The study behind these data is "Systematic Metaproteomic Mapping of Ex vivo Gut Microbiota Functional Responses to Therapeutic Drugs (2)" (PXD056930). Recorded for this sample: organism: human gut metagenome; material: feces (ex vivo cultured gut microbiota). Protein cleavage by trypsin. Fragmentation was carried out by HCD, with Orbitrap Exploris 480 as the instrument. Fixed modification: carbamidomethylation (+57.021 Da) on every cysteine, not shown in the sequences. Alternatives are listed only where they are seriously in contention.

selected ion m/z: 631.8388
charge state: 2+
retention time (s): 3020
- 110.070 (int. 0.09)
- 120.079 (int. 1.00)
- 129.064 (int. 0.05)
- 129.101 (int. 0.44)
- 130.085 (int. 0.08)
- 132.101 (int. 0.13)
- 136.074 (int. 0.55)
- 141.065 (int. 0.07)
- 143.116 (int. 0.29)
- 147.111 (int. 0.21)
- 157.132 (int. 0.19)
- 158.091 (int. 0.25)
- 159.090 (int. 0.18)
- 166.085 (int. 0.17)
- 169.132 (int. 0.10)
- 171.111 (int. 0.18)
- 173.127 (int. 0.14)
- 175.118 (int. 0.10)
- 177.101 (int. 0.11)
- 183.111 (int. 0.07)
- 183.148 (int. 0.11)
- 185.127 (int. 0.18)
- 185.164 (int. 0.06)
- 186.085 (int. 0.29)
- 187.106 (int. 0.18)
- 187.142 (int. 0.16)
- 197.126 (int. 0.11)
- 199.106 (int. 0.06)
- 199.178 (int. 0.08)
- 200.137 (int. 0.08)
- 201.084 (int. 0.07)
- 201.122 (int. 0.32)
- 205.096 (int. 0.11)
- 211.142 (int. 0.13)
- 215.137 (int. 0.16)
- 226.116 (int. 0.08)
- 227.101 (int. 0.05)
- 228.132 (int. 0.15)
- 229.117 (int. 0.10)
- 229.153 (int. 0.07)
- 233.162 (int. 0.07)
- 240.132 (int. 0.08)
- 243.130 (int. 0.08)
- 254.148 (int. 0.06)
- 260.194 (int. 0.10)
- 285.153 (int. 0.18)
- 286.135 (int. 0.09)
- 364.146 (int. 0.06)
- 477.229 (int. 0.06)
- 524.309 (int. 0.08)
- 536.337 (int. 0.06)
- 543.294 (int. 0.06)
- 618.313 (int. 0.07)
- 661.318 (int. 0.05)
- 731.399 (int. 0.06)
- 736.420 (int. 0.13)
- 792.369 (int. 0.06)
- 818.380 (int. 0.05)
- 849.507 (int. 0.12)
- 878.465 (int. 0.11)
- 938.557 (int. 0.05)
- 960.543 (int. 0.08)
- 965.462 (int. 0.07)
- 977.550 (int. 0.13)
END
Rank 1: GIDVFLESLNR
Assignment confidence: 0.99
PTMs: none | Chemical formula: C56H91N15O18 | Calculated mass: 1261.6667 Da | Precursor error: -2.9 ppm | Share of listed intensity explained: 25%
Fragment ions: 175.118 (y1), 618.313 (y5), 731.399 (y6), 878.465 (y7), 171.111 (b2), 286.135 (b3), 158.091 (y1-NH3), 143.116 (a2), 477.229 (internal FLES), 120.079 (imm F)